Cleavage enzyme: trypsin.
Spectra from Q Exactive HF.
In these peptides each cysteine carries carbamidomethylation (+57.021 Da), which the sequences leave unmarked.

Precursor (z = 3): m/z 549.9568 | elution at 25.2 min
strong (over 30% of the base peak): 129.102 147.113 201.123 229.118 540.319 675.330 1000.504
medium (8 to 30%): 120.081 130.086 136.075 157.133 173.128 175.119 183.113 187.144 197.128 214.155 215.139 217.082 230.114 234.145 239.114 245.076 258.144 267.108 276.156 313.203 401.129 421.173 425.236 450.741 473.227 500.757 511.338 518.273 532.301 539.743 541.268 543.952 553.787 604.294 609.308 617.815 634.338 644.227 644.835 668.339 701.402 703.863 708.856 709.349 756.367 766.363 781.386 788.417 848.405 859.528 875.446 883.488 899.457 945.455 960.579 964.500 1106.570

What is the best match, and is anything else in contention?
1. QLATQAADSKDLTASK: very strong, 99%

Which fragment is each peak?
129.10 y1-H2O+ | 147.11 y1+ | 543.95 parent-H2O+++ | 130.09 y1-NH3+ | 425.24 y8++ | 609.31 y12-NH3++ | 553.79 y11++ | 703.86 y14++ | 234.15 y2+ | 214.16 a2+ | 634.34 y6+ | 668.34 y13++ | 964.50 y9+ | 518.27 y10++ | 781.39 b8-H2O+ | 1106.57 y11+ | 617.82 y12++